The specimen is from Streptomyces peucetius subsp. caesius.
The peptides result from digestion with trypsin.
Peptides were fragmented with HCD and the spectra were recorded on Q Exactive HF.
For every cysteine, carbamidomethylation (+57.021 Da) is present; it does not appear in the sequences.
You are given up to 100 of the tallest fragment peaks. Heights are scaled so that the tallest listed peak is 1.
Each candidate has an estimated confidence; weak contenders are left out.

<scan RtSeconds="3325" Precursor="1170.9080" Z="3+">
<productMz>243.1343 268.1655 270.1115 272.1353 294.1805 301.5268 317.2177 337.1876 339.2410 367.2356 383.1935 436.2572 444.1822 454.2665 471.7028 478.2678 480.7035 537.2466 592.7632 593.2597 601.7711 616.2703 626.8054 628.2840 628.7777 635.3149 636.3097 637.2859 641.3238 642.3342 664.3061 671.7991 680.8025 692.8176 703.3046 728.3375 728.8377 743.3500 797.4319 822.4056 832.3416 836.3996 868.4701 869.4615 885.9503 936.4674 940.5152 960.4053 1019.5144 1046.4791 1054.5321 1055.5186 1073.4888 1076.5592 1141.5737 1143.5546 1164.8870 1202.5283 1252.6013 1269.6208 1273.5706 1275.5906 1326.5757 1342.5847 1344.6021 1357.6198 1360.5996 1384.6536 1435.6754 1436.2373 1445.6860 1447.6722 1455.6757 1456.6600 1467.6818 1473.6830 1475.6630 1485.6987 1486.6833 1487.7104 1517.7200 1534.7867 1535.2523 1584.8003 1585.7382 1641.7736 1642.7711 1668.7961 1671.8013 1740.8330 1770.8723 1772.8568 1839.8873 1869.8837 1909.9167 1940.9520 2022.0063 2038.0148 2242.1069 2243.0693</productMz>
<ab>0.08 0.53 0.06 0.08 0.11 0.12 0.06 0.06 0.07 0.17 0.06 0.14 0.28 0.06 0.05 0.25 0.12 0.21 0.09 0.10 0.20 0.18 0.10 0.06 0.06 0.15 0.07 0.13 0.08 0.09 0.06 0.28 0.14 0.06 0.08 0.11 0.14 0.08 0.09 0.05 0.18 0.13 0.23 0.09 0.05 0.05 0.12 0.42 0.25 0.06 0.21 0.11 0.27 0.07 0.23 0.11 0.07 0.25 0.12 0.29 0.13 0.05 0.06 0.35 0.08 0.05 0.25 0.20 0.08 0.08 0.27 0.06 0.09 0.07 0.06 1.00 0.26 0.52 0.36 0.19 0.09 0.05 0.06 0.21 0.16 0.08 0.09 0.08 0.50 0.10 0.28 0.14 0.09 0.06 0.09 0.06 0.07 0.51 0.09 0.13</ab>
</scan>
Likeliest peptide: RDGDTASEQLEASLPAVVSVTDQSGEARYPSFK
Assignment confidence: 0.99
Mods: none | Elemental formula: C149H236N42O56 | Theoretical neutral mass: 3509.6910 Da | Mass error: +3.2 ppm | Matched intensity: 77% | Bonds covered: 25 of 32 | From protein: Electron transfer flavoprotein subunit beta (OGH68_04230, A0ABY6I383) | Species: Streptomyces peucetius | Measured neutral mass: 3509.702 Da
Marked peaks: 1473.6830 [b14] | 268.1655 [PAV internal] | 1485.6987 [y13] | 2038.0148 [y19] | 1671.8013 [y15] | 960.4053 [b9] | 1342.5847 [b13-H2O] | 1269.6208 [y11] | 671.7991 [b13-H2O 2+] | 1770.8723 [y16] | 444.1822 [b4] | 1073.4888 [b10] | 1445.6860 [a14] | 478.2678 [y4] | 1360.5996 [b13] | 1202.5283 [b11] | 1019.5144 [y19 2+] | 868.4701 [y7] | 1141.5737 [y10] | 537.2466 [b10 2+] | 1054.5321 [y9] | 1384.6536 [y12] | 601.7711 [b11 2+] | 616.2703 [b6] | 832.3416 [b8] | 367.2356 [PAVV internal] | 635.3149 [y11 2+] | 680.8025 [b13 2+] | 728.8377 [b14-NH3 2+] | 1273.5706 [b12] | 637.2859 [b12 2+] | 836.3996 [y15 2+] | 480.7035 [b9 2+] | 1252.6013 [y11-NH3] | 728.3375 [b14-H2O 2+] | 294.1805 [y2] | 1055.5186 [b21-NH3 2+] | 1740.8330 [b17] | 626.8054 [y11-NH3 2+] | 593.2597 [b11-NH3 2+] | 1642.7711 [b16 M+1] | 1839.8873 [b18] | 1455.6757 [b14-H2O] | 1909.9167 [b19-NH3] | 2242.1069 [b22] | 797.4319 [y6] | 592.7632 [b11-H2O 2+] | 1668.7961 [y32-H2O 2+] | 272.1353 [b2] | 243.1343 [LE internal] | 1435.6754 [b28 2+] | 703.3046 [b7] | 743.3500 [y13 2+] | 641.3238 [y5] | 1641.7736 [b16] | 1164.8870 [precursor-H2O 3+] | 1456.6600 [b14-NH3] | 454.2665 [PAVVS internal] | 628.2840 [b12-H2O 2+] | 628.7777 [b12-NH3 2+] | 692.8176 [y12 2+] | 1940.9520 [y18] | 1467.6818 [y13-H2O] | 471.7028 [b9-H2O 2+] | 885.9503 [y16 2+] | 1357.6198 [b27 2+]